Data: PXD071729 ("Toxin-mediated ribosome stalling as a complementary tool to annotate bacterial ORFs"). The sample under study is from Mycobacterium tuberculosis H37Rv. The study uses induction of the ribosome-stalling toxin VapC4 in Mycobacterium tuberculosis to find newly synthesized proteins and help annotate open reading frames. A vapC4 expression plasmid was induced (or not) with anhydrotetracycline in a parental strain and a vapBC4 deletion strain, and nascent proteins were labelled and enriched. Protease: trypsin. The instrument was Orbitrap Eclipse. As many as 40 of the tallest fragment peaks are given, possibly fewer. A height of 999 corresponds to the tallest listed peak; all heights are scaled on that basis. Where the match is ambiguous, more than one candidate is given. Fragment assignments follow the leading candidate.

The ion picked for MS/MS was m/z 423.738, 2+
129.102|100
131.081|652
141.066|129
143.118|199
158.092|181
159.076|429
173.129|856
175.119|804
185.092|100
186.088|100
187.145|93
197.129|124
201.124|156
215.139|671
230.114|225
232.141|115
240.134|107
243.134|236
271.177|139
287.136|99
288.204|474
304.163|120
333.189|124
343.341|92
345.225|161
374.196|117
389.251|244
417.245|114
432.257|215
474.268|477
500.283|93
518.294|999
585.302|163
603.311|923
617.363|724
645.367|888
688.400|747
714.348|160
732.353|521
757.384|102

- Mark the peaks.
  - 131.08: a(2)
- 141.07: b(2)-H2O
- 158.09: y(1)-NH3
- 159.08: b(2)
- 173.13: int. VT-CO
- 175.12: y(1)
- 201.12: int. VT
- 215.14: int. EI-CO
- 230.11: b(3)
- 243.13: int. EI
- 271.18: y(2)-NH3
- 288.20: y(2)
- 417.25: y(3)
- 500.28: y(4)-H2O
- 518.29: y(4)
- 617.36: y(5)
- 688.40: y(6)

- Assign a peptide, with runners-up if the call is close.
  SAAVTEIR
Assignment confidence: confident, 99%
Other candidates: none in contention

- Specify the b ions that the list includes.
  b2 and b3.